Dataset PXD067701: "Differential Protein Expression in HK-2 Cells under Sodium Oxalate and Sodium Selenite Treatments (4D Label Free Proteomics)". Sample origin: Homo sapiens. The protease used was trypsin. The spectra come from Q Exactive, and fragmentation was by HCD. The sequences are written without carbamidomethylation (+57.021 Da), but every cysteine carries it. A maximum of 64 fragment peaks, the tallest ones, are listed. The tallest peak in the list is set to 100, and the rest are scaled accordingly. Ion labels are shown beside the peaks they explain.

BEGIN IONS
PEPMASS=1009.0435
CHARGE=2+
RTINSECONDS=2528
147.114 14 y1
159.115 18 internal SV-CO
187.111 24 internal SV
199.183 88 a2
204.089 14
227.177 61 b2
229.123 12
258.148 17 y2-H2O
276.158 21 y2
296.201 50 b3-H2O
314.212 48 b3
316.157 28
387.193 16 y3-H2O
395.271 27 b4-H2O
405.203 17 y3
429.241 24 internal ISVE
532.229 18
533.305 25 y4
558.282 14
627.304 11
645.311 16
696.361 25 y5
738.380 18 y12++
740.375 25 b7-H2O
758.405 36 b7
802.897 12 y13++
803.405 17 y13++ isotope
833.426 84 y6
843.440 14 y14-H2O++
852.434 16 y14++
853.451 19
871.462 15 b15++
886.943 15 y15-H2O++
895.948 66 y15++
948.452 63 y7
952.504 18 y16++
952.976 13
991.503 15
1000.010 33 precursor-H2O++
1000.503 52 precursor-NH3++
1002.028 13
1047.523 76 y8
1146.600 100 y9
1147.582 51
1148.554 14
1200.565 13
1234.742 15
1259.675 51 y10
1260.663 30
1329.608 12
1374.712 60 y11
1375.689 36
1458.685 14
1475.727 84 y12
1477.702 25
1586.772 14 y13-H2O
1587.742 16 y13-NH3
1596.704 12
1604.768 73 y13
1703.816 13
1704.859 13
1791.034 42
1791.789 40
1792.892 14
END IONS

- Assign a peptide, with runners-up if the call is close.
  LISVETDIVVDHYKEEK
Match confidence: confident
Next best: none found

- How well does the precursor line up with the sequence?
  Using the theoretical m/z of 1009.0280, one obtains an error of +15.3 ppm.